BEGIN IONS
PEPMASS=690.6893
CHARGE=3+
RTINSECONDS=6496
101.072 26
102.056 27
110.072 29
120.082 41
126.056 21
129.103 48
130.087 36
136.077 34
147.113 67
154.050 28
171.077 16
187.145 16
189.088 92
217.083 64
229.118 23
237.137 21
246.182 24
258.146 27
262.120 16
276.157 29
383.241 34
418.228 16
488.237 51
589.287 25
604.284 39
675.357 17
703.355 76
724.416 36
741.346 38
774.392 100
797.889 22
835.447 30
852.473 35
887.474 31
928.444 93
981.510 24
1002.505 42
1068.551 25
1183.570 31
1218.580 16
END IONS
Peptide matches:
#1 DNRFAVALDSEQNNIHVK	99%
Mods: none
Formula: C88H140N28O30
Monoisotopic mass: 2069.0290 Da
Intensity explained: 72%
Protein: Transcription elongation factor SPT5 (SUPT5H, O00267)
Organism: Homo sapiens
Order not fixed by the main ion series: D1-A5, N13-I15
Peak labels: [(147.113, "y1+ +K"), (246.182, "y2+ +V"), (383.241, "y3+ +H"), (724.416, "y6+ +NNI"), (852.473, "y7+ +Q"), (981.510, "y8+ +E"), (1068.551, "y9+ +S"), (1183.570, "y10+ +D"), (604.284, "b5+"), (703.355, "b6+ +V"), (774.392, "b7+ +A"), (887.474, "b8+ +L"), (1002.505, "b9+ +D"), (1218.580, "b11+ +SE"), (129.103, "y1-H2O+"), (130.087, "y1-NH3+"), (835.447, "y7-NH3+"), (418.228, "y7-NH3++"), (675.357, "a6+"), (189.088, "internal SE-CO"), (217.083, "internal SE"), (229.118, "internal LD"), (237.137, "internal HV"), (101.072, "imm Q"), (102.056, "imm E"), (110.072, "imm H"), (120.082, "imm F")]

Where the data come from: Sample species: Homo sapiens. Sample details: method: Q Exactive, LC-MS/MS. The digesting enzyme was trypsin. Fragmentation by HCD.